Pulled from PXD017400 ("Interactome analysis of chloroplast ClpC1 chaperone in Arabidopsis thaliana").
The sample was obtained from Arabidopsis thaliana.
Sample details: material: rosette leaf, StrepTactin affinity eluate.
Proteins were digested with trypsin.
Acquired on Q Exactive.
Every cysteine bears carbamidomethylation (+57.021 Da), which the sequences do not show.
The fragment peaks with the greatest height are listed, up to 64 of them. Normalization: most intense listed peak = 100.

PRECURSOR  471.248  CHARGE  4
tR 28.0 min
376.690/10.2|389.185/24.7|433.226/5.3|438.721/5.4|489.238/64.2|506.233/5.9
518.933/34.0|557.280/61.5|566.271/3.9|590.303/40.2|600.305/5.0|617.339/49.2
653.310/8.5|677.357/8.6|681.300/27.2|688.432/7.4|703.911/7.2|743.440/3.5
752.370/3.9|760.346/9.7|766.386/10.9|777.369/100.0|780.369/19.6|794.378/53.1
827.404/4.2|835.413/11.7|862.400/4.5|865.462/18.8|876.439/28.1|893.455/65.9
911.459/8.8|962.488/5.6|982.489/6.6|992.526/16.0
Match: LVDDRFFLVCKGQER
Est. probability: 0.99
Mods: only the fixed ones
Molecular formula: C83H132N24O24S
Bond coverage: 8 of 14
Neutral mass: 1880.963 Da
Peaks accounted for:
489.238 → y4
617.339 → y5
777.369 → y6
389.185 → y6^2+
876.439 → y7
438.721 → y7^2+
518.933 → y12^3+
835.413 → y13^2+
557.280 → y13^3+
590.303 → y14^3+
893.455 → b7
600.305 → y5-NH3
760.346 → y6-NH3
865.462 → a7
566.271 → internal DRFF